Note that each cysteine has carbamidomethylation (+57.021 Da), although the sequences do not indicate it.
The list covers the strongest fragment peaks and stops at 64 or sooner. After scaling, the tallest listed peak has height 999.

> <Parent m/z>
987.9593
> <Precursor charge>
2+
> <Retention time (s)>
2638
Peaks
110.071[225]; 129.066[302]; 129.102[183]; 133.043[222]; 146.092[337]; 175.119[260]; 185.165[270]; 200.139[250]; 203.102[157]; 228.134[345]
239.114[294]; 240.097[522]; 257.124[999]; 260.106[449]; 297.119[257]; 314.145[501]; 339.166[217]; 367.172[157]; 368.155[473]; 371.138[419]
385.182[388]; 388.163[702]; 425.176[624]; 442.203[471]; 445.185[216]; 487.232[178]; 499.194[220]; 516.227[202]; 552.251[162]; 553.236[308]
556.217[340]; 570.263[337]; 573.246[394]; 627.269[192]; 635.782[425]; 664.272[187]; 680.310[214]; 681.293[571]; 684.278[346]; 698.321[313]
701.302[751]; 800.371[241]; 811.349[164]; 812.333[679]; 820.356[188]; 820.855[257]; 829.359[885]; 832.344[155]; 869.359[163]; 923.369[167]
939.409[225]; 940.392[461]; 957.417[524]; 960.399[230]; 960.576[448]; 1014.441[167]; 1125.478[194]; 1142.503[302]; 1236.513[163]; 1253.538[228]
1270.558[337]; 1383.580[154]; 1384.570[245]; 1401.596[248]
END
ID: QQQGQQMQGQQMQQVIS - very strong, 99%
Monoisotopic mass: 1973.9047 Da
Order taken from the database: Q13-S17
Interpreted peaks: 200.14 int. QV-CO, 228.13 int. QV, 239.11 b2-H2O, 240.10 b2-NH3, 257.12 b2, 260.11 int. QM, 314.15 int. QQG, 367.17 b3-H2O, 368.16 b3-NH3, 385.18 b3, 388.16 int. QQM, 425.18 b4-NH3, 442.20 b4, 445.19 int. GQQM, 487.23 int. MQQV, 552.25 b5-H2O, 553.24 b5-NH3, 570.26 b5, 680.31 b6-H2O, 681.29 b6-NH3, 698.32 b6, 811.35 b7-H2O, 812.33 b7-NH3, 829.36 b7, 939.41 b8-H2O, 940.39 b8-NH3, 957.42 b8, 1014.44 b9, 1125.48 b10-NH3, 1142.50 b10, 1253.54 b11-NH3, 1270.56 b11, 1383.58 b12-H2O, 1384.57 b12-NH3, 1401.60 b12

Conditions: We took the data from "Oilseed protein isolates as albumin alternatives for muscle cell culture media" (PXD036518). Proteolytic enzyme: trypsin. How were the spectra acquired? On Orbitrap Exploris 480, using HCD.